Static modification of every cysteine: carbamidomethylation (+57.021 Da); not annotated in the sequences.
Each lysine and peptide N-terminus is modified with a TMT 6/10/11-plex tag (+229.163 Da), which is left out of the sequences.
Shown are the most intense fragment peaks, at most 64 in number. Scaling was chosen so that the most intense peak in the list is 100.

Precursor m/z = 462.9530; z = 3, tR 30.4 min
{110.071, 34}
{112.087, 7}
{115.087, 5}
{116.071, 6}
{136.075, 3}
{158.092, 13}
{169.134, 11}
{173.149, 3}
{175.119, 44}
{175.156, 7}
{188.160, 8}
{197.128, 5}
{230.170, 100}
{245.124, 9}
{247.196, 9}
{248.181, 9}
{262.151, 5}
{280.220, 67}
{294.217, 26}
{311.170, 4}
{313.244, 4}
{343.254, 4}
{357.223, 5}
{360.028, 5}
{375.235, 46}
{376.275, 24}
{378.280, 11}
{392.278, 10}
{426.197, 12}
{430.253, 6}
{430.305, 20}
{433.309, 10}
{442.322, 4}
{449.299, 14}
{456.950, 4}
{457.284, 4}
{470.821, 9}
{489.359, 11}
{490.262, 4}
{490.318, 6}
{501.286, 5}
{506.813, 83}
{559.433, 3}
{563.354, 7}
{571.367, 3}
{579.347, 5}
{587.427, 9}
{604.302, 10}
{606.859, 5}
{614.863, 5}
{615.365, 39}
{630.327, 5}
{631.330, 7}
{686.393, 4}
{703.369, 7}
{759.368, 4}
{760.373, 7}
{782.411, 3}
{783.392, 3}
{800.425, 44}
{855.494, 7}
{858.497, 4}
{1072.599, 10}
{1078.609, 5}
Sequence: KPVNDLSR - firm
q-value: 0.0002
Measured neutral mass: 1385.837 Da
Interpreted peaks:
112.087	imm(R-NH3)
158.092	y1-NH3
169.134	int. PV-CO
175.119	y1
197.128	int. PV
230.170	whole tag
245.124	y2-NH3
262.151	y2
294.217	b1^2
311.170	int. PVN
357.223	y3-H2O
375.235	y3
392.278	b3^2
426.197	int. PVND
449.299	b4^2
456.950	precursor-H2O^3
457.284	precursor-H2O^3 M+1
490.262	y4
506.813	b5^2
559.433	a1
563.354	b6^2
587.427	b1
604.302	y5
703.369	y6
782.411	y7-H2O
783.392	y7-NH3
800.425	y7

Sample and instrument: Enzyme: trypsin.